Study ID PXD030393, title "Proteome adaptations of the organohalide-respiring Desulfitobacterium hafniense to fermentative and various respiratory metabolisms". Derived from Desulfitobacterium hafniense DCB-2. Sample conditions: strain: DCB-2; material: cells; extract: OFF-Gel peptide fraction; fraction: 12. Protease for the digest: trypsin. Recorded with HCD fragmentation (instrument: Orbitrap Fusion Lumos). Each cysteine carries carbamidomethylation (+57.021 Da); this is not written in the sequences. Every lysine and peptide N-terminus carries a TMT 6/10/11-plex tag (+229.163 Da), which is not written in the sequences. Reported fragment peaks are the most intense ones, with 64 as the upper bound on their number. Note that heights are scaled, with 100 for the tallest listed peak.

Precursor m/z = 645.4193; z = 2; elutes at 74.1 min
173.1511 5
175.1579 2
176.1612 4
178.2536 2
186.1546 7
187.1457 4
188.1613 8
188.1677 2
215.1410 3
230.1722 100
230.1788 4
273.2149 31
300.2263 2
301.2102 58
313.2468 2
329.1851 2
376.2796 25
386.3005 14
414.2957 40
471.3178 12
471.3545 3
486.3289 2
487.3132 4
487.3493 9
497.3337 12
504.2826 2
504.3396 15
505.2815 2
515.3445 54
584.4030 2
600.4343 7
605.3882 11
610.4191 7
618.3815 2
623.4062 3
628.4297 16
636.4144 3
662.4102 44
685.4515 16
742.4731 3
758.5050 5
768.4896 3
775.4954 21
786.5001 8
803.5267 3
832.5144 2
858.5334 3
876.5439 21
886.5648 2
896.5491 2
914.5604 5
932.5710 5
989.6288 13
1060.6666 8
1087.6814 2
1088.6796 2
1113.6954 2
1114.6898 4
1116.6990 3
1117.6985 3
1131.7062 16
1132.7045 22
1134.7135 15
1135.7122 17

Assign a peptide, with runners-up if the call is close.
{"ALTIGTQK": "almost certain"}

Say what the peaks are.
intact tag 230.1722, b(1) 301.2102, b(3) 515.3445, y(4) 662.4102, b(2) 414.2957, a(1) 273.2149, y(1) 376.2796, y(6) 876.5439, y(5) 775.4954, b(4) 628.4297, b(5) 685.4515, y(2) 504.3396, a(2) 386.3005, y(7) 989.6288, b(3)-H2O 497.3337, y(3) 605.3882, a(3) 487.3493, b(6) 786.5001, a(4) 600.4343, b(4)-H2O 610.4191, b(7) 914.5604, a(6) 758.5050, y(2)-NH3 487.3132, internal LT-CO 187.1457, internal LT 215.1410, p-H2O++ 636.4144, y(6)-H2O 858.5334, b(6)-H2O 768.4896, b(7)-H2O 896.5491, a(7) 886.5648, y(2)-H2O 486.3289